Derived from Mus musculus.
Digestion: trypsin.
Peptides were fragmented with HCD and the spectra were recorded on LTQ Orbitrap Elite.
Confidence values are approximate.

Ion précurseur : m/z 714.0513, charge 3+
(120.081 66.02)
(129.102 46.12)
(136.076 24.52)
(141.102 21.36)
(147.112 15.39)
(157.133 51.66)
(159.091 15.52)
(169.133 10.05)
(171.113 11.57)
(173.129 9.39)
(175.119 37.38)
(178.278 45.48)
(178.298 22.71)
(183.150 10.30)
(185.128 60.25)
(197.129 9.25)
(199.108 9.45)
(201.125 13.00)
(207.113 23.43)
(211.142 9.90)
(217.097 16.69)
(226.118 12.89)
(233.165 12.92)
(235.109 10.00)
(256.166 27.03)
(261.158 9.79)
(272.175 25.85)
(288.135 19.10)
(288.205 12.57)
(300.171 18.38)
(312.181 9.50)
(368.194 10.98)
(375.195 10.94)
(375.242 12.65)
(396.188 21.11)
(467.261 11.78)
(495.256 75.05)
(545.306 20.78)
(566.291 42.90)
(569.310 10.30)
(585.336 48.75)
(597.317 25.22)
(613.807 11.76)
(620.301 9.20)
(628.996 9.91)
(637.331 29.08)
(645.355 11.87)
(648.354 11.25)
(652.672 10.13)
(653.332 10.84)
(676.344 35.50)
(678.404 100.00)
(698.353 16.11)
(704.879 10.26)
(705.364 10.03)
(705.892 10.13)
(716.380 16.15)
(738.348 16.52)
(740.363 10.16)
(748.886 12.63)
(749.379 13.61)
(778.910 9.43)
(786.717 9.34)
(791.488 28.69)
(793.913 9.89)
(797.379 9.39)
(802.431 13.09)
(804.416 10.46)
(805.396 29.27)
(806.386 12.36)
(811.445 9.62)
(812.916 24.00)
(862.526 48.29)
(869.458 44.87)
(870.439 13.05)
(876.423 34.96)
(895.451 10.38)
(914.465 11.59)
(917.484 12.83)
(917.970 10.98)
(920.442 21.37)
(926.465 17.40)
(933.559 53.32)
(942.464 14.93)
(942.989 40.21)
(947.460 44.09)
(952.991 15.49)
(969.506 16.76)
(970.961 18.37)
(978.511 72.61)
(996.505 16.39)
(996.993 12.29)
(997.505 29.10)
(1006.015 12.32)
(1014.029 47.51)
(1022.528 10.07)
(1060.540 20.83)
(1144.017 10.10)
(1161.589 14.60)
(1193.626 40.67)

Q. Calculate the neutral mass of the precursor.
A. Computed: 2139.132 Da. Method: (m/z − 1.00728) × 3.

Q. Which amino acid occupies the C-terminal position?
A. K (lysine).

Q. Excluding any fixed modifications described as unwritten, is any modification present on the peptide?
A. Negative.

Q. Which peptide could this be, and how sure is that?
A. IAAFLQSDRFFKMPINNK
ID confidence: almost certain, 99%

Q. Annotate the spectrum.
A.
immonium F	120.081
y1-H2O	129.102
y1	147.112
a2	157.133
b2	185.128
b3	256.166
y2	261.158
y3	375.195
y5	585.336
y15^3	628.996
y16^3	652.672
y11^2	705.364
y6	716.380
y12^2	748.886
y13^2	812.916
y14^2	869.458
y15^2	942.989
y16-H2O^2	969.506
y16^2	978.511
y17^2	1014.029
Likely also present: FSATEVTNKTLAAEMQELR (3+), giving y1 175.119, b2 235.109, y2 288.205, y4 545.306, y5 676.344, y7 876.423, y8 947.460, y9 1060.540, y10 1161.589